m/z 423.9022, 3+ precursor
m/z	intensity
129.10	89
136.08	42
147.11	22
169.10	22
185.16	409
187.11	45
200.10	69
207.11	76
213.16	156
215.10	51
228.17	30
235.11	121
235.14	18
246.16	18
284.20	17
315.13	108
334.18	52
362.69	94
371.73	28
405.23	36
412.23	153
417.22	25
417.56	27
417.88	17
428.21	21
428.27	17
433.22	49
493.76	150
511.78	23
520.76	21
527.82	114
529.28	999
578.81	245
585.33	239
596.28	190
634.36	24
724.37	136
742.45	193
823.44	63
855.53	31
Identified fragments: imm. Y at 136.08, a2 at 185.16, internal AY-CO at 207.11, b2 at 213.16, internal VK at 228.17, internal AY at 235.11, b3 at 284.20, internal VAY at 334.18, y6 2+ at 362.69, y7 2+ at 412.23, y4 at 433.22, y8 2+ at 493.76, y9-NH3 2+ at 520.76, y9 2+ at 529.28, y10 2+ at 578.81, y5 at 596.28, y6 at 724.37, y7 at 823.44
Putative peptide: IVAYVKYNGSR
Reliability: 99%
Precursor mass error: -2.3 ppm
Bonds covered: 7 of 10
Precursor neutral mass: 1268.685 Da

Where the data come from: Sample conditions: run type: standard. Note that fragmentation was by HCD. The peptides are synthetic standards.